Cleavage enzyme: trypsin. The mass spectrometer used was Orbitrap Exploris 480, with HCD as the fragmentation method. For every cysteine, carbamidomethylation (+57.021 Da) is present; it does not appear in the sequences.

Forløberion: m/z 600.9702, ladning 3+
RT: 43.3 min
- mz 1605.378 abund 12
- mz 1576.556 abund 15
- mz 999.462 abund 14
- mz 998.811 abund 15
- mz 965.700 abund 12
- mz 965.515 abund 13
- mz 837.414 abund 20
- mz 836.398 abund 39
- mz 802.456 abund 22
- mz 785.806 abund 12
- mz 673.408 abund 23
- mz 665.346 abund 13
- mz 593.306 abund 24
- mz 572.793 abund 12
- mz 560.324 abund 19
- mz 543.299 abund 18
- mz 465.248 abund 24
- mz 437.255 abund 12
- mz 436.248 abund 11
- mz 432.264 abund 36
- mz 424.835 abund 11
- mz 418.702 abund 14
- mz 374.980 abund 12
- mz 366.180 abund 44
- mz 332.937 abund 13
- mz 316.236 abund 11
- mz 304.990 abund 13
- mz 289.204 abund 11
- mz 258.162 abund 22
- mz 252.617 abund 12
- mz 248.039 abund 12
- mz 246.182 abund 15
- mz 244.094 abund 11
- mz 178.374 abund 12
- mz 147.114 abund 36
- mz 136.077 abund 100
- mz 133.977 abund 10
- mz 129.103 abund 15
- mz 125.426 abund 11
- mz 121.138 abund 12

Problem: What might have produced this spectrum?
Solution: LN[+0.9840]HVQQDYELQWVK (good)

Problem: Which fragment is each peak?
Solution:
ion	m/z
y(1)-18	129.10
Y immonium	136.08
y(1)	147.11
QD internal	244.09
y(2)	246.18
b(3)	366.18
b(7)^2	418.70
y(3)	432.26
a(4)	437.26
b(4)	465.25
y(4)-17	543.30
y(4)	560.32
b(5)	593.31
y(5)	673.41
y(6)	802.46
b(7)	836.40
y(7)	965.52
b(8)	999.46